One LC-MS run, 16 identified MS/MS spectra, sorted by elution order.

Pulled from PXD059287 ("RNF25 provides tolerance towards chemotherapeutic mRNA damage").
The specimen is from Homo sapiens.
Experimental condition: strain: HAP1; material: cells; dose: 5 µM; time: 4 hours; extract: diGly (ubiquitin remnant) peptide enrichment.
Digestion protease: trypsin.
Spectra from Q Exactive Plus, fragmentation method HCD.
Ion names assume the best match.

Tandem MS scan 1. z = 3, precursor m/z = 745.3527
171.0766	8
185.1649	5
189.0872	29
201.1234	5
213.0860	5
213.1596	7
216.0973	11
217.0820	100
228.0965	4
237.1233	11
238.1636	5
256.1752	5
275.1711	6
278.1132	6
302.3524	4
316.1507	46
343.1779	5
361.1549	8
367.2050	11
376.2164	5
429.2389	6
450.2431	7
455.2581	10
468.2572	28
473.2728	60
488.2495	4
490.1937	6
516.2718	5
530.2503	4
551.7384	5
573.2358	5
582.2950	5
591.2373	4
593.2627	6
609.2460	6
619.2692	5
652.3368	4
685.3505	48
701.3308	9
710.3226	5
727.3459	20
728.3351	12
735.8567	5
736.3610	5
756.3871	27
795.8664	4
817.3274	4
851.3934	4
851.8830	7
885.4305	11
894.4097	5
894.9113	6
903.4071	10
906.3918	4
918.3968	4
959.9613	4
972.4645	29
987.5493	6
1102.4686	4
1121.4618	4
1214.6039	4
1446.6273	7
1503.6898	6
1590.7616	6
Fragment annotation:
185.1649  int(VL-CO)
189.0872  a2
201.1234  int(LS)
213.0860  int(PD)
213.1596  int(VL)
216.0973  int(SQ)
217.0820  b2
275.1711  y2
316.1507  b3
343.1779  y6^2+
376.2164  y3
429.2389  b4
455.2581  y4-H2O
473.2728  y4
516.2718  b5
685.3505  y6
756.3871  y7
795.8664  y14^2+
885.4305  y8
894.4097  y16-H2O^2+
894.9113  y16-H2O^2+ M+1
903.4071  y16^2+
959.9613  y17^2+
972.4645  y9
1214.6039  y10
1503.6898  y13
Candidate: SEVLSQSSDSK[GG]SEAPDPTQK (0.99)
Modified residues: a diglycine remnant of ubiquitin on K11
Chemical formula: C90H148N26O40
Matched intensity: 64%
Residues the ladder does not order: S1-E2, S8-S10, P15-D16, Q19-K20

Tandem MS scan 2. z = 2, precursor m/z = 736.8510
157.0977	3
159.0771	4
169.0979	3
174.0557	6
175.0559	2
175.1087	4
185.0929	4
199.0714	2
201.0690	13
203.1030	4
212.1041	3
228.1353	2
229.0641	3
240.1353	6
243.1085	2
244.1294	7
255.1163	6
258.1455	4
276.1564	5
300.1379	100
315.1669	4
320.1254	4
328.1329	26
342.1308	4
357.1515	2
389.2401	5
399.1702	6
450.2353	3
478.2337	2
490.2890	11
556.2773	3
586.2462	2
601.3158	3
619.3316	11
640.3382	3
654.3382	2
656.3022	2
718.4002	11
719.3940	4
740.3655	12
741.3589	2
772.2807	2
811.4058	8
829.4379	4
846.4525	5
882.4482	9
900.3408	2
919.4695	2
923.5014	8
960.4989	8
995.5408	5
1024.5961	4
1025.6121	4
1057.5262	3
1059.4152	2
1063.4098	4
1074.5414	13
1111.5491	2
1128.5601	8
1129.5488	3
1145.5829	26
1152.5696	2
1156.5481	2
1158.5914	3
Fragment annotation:
201.0690  a1
228.1353  int(QV)
243.1085  int(NQ)
258.1455  y2-H2O
276.1564  y2
300.1379  a2
328.1329  b2
357.1515  int(NNQ)
389.2401  y3
399.1702  b3
490.2890  y4
601.3158  y5-H2O
619.3316  y5
718.4002  y6
829.4379  y7-NH3
846.4525  y7
960.4989  y8
1057.5262  y9-NH3
1074.5414  y9
1128.5601  y10-NH3
1145.5829  y10
Candidate: C[+125.0477]VANNQVETLEK (0.90)

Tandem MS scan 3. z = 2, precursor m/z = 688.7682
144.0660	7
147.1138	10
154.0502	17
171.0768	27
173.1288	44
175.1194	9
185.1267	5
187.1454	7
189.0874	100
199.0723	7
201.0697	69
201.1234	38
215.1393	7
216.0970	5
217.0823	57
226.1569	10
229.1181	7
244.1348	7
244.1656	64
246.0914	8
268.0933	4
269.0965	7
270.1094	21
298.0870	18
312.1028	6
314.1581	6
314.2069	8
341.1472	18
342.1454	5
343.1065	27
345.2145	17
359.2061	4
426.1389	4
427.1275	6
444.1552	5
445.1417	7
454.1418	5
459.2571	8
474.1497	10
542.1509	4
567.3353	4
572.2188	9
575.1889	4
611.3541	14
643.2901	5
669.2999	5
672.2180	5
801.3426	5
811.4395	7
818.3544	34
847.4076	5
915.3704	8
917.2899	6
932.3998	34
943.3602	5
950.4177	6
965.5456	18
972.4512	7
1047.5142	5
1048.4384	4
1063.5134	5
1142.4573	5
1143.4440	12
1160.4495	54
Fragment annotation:
147.1138  y1
189.0874  a2
199.0723  b2-H2O
216.0970  int(NT)
217.0823  b2
226.1569  y2-H2O
244.1656  y2
246.0914  int(NM)
343.1065  int(C[+125.0477]N)
345.2145  y3
427.1275  b3-H2O
444.1552  int(C[+125.0477]NT)
445.1417  b3
459.2571  y4
474.1497  int(C[+125.0477]NM)
542.1509  b4-NH3
572.2188  y8-NH3^2+
669.2999  y5-H2O
672.2180  b5-H2O
818.3544  y6
915.3704  y7-NH3
932.3998  y7
1142.4573  y8-H2O
1160.4495  y8
Candidate: SEC[+125.0477]NMC[+125.0477]NTPK (0.90)

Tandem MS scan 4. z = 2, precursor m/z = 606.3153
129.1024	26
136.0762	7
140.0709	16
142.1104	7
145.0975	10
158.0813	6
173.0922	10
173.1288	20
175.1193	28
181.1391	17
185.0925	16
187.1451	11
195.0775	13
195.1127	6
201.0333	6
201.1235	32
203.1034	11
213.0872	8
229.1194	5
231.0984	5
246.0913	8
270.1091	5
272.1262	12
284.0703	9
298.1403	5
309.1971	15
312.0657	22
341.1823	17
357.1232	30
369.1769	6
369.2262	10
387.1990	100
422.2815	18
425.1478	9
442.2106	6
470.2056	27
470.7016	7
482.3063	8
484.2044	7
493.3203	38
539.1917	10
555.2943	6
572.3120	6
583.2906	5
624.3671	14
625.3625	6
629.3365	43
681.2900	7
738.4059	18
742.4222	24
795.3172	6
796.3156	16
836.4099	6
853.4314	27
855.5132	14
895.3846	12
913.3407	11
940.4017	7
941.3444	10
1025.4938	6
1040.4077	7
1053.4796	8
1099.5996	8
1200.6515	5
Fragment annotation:
175.1193  y1
357.1232  b2
387.1990  y3
442.2106  a3
470.2056  b3
555.2943  a4
583.2906  b4
629.3365  y4
742.4222  y5
855.5132  y6
Candidate: C[+125.0477]QLIK[+114.0429]PDR (0.90)

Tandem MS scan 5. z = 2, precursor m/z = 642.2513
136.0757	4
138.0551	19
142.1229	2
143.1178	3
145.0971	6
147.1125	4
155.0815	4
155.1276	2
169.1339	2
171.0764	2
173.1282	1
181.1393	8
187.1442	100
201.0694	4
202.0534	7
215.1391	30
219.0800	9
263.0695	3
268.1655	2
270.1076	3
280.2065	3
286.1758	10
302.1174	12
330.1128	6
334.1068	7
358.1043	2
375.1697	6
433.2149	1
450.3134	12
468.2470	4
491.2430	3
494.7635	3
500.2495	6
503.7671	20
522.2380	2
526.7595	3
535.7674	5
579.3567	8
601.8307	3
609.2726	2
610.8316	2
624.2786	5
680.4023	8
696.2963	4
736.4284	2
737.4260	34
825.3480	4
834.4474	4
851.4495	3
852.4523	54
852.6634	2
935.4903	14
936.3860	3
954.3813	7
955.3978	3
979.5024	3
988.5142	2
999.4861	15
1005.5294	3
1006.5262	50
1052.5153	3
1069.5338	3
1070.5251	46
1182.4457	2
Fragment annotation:
147.1125  y1
302.1174  a2
330.1128  b2
375.1697  y2
522.2380  y3
609.2726  y4
696.2963  y5
825.3480  y6
936.3860  y7-H2O
954.3813  y7
1182.4457  y8
Candidate: TC[+125.0477]EESSFC[+125.0477]K (0.90)

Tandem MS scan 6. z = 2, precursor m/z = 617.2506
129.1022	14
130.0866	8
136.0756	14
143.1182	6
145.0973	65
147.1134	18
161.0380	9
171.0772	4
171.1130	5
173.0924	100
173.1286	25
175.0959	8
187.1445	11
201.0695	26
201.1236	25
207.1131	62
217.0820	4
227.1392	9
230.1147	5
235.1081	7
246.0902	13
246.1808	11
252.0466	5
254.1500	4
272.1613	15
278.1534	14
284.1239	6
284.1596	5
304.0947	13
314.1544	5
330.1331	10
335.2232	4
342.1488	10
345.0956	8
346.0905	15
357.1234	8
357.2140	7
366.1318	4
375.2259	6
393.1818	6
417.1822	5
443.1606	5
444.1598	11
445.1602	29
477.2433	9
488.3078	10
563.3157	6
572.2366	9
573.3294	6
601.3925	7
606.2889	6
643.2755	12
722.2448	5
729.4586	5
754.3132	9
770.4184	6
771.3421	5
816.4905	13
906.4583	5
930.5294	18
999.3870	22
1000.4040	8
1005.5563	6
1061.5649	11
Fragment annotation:
129.1022  y1-H2O
130.0866  y1-NH3
136.0756  Imm-Y
147.1134  y1
207.1131  a2
235.1081  b2
278.1534  y2
366.1318  int(SYD)
393.1818  y3
445.1602  b3-H2O
643.2755  y5
754.3132  y6-NH3
771.3421  y6
999.3870  y7
Candidate: SFC[+125.0477]QSYDMK (0.90)
Looks chimeric with: TAMNSQILEVK/2 at m/z 617.33, with b2 173.0924, y2 246.1808, y3 375.2259, y4 488.3078, y5 601.3925, y8 930.5294, y9 1061.5649

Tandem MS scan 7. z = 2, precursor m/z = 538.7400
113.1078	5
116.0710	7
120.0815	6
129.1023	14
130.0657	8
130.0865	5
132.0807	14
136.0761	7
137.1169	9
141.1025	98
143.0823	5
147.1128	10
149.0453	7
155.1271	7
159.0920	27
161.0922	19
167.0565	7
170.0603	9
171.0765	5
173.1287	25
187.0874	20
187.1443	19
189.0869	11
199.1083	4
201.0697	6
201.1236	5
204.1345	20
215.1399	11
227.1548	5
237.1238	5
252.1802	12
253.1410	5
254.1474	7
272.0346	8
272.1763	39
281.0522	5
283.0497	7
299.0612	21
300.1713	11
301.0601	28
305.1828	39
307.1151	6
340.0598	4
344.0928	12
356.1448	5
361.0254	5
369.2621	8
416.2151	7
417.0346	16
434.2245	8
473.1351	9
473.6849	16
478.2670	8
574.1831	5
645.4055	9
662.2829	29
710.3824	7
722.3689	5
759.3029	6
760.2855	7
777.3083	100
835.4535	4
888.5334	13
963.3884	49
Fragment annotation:
129.1023  y1-H2O
130.0865  y1-NH3
147.1128  y1
159.0920  Imm-W
204.1345  y2
272.1763  a2
300.1713  b2
305.1828  y3
344.0928  int(DC[+125.0477])
416.2151  y4-H2O
434.2245  y4
473.1351  int(DC[+125.0477]E)
473.6849  y7-NH3^2+
574.1831  int(DC[+125.0477]ET)
662.2829  y5
759.3029  y6-H2O
760.2855  y6-NH3
777.3083  y6
963.3884  y7
Candidate: LWDC[+125.0477]ETGK (0.90)

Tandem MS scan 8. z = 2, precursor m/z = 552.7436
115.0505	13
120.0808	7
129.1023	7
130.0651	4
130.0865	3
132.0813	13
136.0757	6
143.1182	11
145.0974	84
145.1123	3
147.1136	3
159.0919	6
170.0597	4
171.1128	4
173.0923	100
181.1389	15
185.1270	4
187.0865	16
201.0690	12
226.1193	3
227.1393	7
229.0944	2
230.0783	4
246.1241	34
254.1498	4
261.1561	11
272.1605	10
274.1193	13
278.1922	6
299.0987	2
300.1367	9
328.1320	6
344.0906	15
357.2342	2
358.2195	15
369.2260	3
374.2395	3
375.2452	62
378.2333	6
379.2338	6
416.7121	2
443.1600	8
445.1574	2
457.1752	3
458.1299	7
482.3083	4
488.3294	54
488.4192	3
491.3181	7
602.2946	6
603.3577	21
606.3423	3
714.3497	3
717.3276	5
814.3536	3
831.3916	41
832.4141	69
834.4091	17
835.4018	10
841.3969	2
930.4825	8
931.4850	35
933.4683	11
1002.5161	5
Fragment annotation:
129.1023  y1-H2O
130.0865  y1-NH3
147.1136  y1
159.0919  Imm-W
246.1241  a2
261.1561  y2
274.1193  b2
374.2395  y3
602.2946  y4
717.3276  y5
814.3536  y6-NH3
Candidate: SWNDC[+125.0477]LNK (0.90)

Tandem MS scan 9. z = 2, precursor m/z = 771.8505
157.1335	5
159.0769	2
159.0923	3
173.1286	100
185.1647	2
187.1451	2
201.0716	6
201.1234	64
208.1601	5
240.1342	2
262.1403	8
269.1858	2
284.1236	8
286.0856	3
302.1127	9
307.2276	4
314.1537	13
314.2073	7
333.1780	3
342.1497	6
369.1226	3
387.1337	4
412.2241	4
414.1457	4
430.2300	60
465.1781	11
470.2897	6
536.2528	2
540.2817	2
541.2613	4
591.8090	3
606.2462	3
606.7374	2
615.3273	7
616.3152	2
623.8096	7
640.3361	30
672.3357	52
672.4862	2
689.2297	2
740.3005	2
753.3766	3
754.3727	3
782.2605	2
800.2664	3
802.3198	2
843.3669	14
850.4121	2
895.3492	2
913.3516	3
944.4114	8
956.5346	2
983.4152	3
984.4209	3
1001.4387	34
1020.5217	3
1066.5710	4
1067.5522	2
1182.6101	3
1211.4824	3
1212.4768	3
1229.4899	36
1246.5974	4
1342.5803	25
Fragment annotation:
159.0769  int(GT)
173.1286  a2
201.1234  b2
262.1403  y2
284.1236  int(PAD)
286.0856  int(C[+125.0477]G)
314.1537  int(LC[+125.0477]-CO)
314.2073  b3
333.1780  y3
342.1497  int(LC[+125.0477])
369.1226  int(C[+125.0477]GT-H2O)
387.1337  int(C[+125.0477]GT)
412.2241  y4-H2O
414.1457  int(C[+125.0477]GQ)
430.2300  y4
540.2817  y5-H2O
541.2613  y5-NH3
606.2462  y10-H2O^2+
606.7374  y10-NH3^2+
843.3669  y7
944.4114  y8
983.4152  y9-H2O
984.4209  y9-NH3
1001.4387  y9
1211.4824  y10-H2O
1212.4768  y10-NH3
1229.4899  y10
1342.5803  y11
Candidate: TVLC[+125.0477]GTC[+125.0477]GQPADK (0.90)

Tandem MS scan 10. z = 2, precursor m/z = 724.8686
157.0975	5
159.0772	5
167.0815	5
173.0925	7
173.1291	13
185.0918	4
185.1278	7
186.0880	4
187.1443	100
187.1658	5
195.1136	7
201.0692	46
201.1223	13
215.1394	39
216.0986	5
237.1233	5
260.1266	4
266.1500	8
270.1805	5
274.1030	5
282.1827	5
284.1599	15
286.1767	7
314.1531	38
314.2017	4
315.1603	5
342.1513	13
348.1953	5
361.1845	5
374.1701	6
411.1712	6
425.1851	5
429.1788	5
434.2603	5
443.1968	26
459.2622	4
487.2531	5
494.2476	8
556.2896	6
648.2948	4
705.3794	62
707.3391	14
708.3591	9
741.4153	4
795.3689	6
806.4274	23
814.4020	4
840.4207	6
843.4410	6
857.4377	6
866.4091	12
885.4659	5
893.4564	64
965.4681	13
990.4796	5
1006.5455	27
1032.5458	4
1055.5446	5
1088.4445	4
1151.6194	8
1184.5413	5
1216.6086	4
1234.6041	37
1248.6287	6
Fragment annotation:
157.0975  int(PS-CO)
167.0815  int(PS-H2O)
173.1291  int(LS-CO)
185.0918  int(PS)
187.1443  a2
201.1223  int(LS)
215.1394  b2
314.1531  int(LC[+125.0477]-CO)
342.1513  int(LC[+125.0477])
411.1712  int(C[+125.0477]LS-H2O)
425.1851  b3-H2O
429.1788  int(C[+125.0477]LS)
434.2603  y4
443.1968  b3
705.3794  y7
806.4274  y8
893.4564  y9
1006.5455  y10
1234.6041  y11
Candidate: TLC[+125.0477]LSTPSSSTVK (0.90)
Looks chimeric with: TTPSVVAFTADGER/2 at m/z 725.86, with y3 361.1845, y6 648.2948, y7 795.3689, y9 965.4681, y12 1248.6287

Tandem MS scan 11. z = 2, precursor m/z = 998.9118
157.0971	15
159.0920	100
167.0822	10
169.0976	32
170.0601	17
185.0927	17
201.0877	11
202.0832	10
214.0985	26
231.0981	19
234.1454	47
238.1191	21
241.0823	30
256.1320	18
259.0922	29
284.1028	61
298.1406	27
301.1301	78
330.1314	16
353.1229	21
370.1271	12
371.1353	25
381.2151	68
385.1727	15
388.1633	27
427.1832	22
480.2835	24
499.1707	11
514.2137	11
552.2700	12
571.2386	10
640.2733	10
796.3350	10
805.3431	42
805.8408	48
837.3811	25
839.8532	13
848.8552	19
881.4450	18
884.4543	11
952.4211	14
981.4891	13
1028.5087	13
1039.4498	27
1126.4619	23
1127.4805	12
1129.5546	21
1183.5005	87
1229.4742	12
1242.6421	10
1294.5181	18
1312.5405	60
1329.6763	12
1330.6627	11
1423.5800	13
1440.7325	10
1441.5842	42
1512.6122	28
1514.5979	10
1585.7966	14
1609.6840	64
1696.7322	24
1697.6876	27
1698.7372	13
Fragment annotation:
157.0971  int(SP-CO)
159.0920  Imm-W
167.0822  int(SP-H2O)
169.0976  int(PA)
185.0927  int(SP)
201.0877  int(AE)
202.0832  int(NS)
231.0981  int(EE-CO)
234.1454  y2
238.1191  int(SPA-H2O)
241.0823  int(EE-H2O)
256.1320  int(SPA)
259.0922  int(EE)
284.1028  b2-NH3
298.1406  int(PAE)
301.1301  b2
330.1314  int(AEE)
371.1353  b3-NH3
381.2151  y3
385.1727  int(SPAE)
388.1633  b3
427.1832  int(PAEE)
480.2835  y4
571.2386  int(PAEEGS)
796.3350  b7-H2O
805.3431  y14^2+
805.8408  y14^2+ M+1
837.3811  y6
839.8532  y15-H2O^2+
848.8552  y15^2+
952.4211  y7
1039.4498  y8
1126.4619  y9
1183.5005  y10
1294.5181  y11-H2O
1312.5405  y11
1423.5800  y12-H2O
1441.5842  y12
1512.6122  y13
1609.6840  y14
1696.7322  y15
Candidate: WNSPAEEGSSDC[+125.0477]EVFSK (0.90)

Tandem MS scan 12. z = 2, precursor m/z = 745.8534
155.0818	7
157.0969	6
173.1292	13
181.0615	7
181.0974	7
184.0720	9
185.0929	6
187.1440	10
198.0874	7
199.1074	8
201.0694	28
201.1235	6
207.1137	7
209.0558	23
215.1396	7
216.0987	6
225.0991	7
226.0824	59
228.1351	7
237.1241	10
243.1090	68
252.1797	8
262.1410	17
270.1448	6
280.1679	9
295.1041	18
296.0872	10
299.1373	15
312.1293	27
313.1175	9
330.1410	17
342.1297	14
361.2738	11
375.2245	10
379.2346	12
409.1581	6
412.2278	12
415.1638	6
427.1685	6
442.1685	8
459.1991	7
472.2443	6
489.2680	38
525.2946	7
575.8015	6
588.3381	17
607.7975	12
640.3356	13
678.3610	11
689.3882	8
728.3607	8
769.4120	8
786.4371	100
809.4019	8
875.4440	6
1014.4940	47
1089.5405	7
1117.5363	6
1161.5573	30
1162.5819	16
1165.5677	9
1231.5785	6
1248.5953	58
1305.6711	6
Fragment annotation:
173.1292  int(TV-CO)
181.0974  int(PT-H2O)
198.0874  int(QS-H2O)
199.1074  int(PT)
201.1235  int(TV)
216.0987  int(QS)
225.0991  b2-H2O
226.0824  b2-NH3
228.1351  int(NL)
243.1090  b2
262.1410  y2
312.1293  b3-H2O
313.1175  b3-NH3
330.1410  b3
375.2245  y3
409.1581  int(C[+125.0477]PT-H2O)
427.1685  int(C[+125.0477]PT)
459.1991  b4-H2O
472.2443  y4-NH3
489.2680  y4
588.3381  y5
640.3356  int(PTVNLD)
689.3882  y6
769.4120  y7-NH3
786.4371  y7
1014.4940  y8
1161.5573  y9
1231.5785  y10-NH3
1248.5953  y10
Candidate: NQSFC[+125.0477]PTVNLDK (0.90)

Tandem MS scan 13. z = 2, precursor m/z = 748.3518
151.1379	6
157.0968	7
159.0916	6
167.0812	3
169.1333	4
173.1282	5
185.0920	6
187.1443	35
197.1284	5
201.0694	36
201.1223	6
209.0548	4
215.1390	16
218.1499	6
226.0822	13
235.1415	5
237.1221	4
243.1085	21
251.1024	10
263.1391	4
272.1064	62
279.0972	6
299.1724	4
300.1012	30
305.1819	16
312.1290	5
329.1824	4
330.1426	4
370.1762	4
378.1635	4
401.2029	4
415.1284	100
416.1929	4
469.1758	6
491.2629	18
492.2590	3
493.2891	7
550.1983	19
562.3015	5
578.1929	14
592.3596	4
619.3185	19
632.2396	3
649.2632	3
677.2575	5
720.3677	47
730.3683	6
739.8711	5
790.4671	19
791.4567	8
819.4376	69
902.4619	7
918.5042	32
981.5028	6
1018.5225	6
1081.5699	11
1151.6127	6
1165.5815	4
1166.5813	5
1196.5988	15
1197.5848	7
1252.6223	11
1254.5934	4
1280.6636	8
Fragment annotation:
159.0916  Imm-W
201.0694  a1
201.1223  y2-NH3
218.1499  y2
251.1024  int(DY-CO)
263.1391  int(YV)
272.1064  a2
279.0972  int(DY)
300.1012  b2
305.1819  y3
329.1824  int(VTGA)
378.1635  int(DYV)
415.1284  b3
416.1929  int(TGAW)
491.2629  y4
550.1983  a4
562.3015  y5
578.1929  b4
619.3185  y6
649.2632  a5
677.2575  b5
720.3677  y7
819.4376  y8
918.5042  y9
1081.5699  y10
1196.5988  y11
Candidate: C[+125.0477]ADYVVTGAWSAK (0.90)

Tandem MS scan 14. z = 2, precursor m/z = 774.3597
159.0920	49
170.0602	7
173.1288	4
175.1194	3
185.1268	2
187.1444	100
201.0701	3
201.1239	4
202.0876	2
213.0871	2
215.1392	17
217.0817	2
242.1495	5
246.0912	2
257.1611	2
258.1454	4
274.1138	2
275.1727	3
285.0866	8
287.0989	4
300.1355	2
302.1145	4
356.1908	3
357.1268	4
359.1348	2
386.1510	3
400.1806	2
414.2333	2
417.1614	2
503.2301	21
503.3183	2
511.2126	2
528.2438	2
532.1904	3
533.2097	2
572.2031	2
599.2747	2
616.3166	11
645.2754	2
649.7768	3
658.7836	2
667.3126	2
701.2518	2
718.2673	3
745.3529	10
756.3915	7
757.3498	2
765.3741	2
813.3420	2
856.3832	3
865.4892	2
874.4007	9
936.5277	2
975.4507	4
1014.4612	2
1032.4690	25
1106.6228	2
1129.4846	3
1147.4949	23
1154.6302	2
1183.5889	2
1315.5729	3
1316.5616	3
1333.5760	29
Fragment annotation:
159.0920  Imm-W
187.1444  a2
215.1392  b2
257.1611  y2-H2O
258.1454  y2-NH3
275.1727  y2
302.1145  int(WD)
357.1268  int(C[+125.0477]Q)
359.1348  int(WDG)
417.1614  int(GTEE)
503.2301  y3
616.3166  y4
658.7836  y10-NH3^2+
745.3529  y5
856.3832  y6-H2O
874.4007  y6
975.4507  y7
1014.4612  y8-H2O
1032.4690  y8
1129.4846  y9-H2O
1147.4949  y9
1315.5729  y10-H2O
1316.5616  y10-NH3
1333.5760  y10
Candidate: TIWDGTEEIC[+125.0477]QK (0.90)

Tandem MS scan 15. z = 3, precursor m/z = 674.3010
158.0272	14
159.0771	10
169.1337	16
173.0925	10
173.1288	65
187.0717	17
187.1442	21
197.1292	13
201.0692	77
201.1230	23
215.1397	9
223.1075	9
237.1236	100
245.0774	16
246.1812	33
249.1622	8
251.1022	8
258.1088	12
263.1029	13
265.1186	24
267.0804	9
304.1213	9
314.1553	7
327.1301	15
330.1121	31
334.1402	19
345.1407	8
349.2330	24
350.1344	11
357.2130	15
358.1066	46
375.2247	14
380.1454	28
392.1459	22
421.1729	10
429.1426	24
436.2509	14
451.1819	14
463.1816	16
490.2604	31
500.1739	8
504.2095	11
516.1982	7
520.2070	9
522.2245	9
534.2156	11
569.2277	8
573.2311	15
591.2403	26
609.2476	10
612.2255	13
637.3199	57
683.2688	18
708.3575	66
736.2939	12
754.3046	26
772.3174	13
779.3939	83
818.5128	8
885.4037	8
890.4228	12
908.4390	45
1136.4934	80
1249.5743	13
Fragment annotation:
159.0771  int(AS)
187.0717  int(DA)
223.1075  int(SY-CO)
237.1236  a2
245.0774  int(DE)
246.1812  y2
251.1022  int(SY)
258.1088  int(DAA)
263.1029  int(FD)
265.1186  b2
330.1121  int(C[+125.0477]E-CO)
334.1402  int(AFD)
345.1407  int(DAAS)
350.1344  int(YDA)
357.2130  y3-H2O
358.1066  int(C[+125.0477]E)
375.2247  y3
380.1454  b3
392.1459  int(FDE)
421.1729  int(YDAA)
429.1426  int(C[+125.0477]EA)
451.1819  b4
463.1816  int(AFDE)
504.2095  b5-H2O
522.2245  b5
591.2403  b6-H2O
609.2476  b6
637.3199  y5
708.3575  y6
754.3046  b7-H2O
772.3174  b7
779.3939  y7
885.4037  b8
890.4228  y8-H2O
908.4390  y8
1136.4934  y9
1249.5743  y10
Candidate: TYDAASYIC[+125.0477]EAAFDEVK (0.90)

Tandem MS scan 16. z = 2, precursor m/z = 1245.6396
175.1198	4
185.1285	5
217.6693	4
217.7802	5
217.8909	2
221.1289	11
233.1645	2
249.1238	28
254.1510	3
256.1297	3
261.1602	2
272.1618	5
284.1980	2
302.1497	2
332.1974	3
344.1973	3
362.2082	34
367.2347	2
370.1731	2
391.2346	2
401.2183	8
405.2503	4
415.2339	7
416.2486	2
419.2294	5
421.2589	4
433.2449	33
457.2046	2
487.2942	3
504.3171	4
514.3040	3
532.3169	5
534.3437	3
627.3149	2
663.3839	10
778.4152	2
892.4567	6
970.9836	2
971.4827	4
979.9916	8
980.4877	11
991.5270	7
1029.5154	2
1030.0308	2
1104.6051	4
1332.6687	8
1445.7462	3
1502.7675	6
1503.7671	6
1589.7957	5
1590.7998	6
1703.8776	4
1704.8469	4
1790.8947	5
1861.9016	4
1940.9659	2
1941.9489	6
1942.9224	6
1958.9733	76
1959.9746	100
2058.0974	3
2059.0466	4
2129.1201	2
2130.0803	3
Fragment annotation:
175.1198  y1
185.1285  int(IA)
221.1289  a2
233.1645  int(FI-CO)
249.1238  b2
256.1297  int(PAS)
261.1602  int(FI)
284.1980  int(IAV)
332.1974  int(FIA)
344.1973  b3-H2O
362.2082  b3
370.1731  int(PASN)
405.2503  a4
415.2339  b4-H2O
421.2589  y3
433.2449  b4
457.2046  int(PASNS)
504.3171  a5
514.3040  b5-H2O
532.3169  b5
534.3437  y4
663.3839  y5
778.4152  y6
892.4567  y7
970.9836  y17-H2O^2+
971.4827  b10-NH3
979.9916  y17^2+
980.4877  y17^2+ M+1
991.5270  y8
1029.5154  y18^2+
1104.6051  y9
1332.6687  y10
1445.7462  y11
1502.7675  y12
1503.7671  y12 M+1
1589.7957  y13
1590.7998  y13 M+1
1790.8947  y15
1861.9016  y16
1940.9659  y17-H2O
1941.9489  y17-NH3
1958.9733  y17
1959.9746  y17 M+1
Candidate: TFIAVPASNSGLC[+125.0477]IVNDELFVR (0.90)